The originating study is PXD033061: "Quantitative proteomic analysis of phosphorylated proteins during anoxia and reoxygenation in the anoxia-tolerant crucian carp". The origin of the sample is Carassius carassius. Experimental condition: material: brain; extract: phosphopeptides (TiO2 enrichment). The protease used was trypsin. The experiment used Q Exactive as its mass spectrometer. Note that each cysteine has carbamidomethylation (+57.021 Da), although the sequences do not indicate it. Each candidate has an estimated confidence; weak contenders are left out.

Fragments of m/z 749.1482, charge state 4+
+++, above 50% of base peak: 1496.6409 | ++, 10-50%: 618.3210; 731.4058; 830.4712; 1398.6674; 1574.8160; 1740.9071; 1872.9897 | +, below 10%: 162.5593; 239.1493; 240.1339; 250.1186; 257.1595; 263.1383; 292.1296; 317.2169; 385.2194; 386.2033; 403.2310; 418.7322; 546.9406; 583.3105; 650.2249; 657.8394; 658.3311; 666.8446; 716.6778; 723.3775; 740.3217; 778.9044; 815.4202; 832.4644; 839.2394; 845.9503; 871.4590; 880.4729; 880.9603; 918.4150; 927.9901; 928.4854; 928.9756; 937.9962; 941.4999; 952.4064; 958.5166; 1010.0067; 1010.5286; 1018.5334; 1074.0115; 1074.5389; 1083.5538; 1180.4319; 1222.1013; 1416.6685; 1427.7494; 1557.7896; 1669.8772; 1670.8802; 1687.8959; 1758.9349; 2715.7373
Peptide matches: {"QKHPDKEVEQLIELANYQVLSQQQK": "99%"}
Mods: none
Formula: C131H213N37O43
Calculated monoisotopic mass: 2992.5618 Da
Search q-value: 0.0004
Measured neutral mass: 2992.564 Da
Matched peaks: y(6) 731.41, y(7) 830.47, y(5) 618.32, b(16) 1872.99, b(13) 1574.82, b(15)-H2O 1740.91, b(14) 1687.90, b(13)-NH3 1557.79, b(15) 1758.93, b(12)-H2O 1427.75, b(14)-NH3 1670.88, b(16)-NH3^2 928.49, y(8)-NH3 941.50, b(14)-H2O 1669.88, y(8) 958.52, b(11)-NH3^2 658.33, int YQ 292.13, b(17)-NH3^2 1010.01, b(12)^2 723.38, b(9)-NH3 1074.54, y(3)-NH3 386.20, b(2)-H2O 239.15, b(16)-H2O^2 927.99, b(11)-H2O^2 657.84, b(15)-NH3^2 871.46, b(17)^2 1018.53, y(3)-H2O 385.22, b(13)-H2O^2 778.90, b(11)^2 666.84, b(2)-NH3 240.13, b(2) 257.16, y(3) 403.23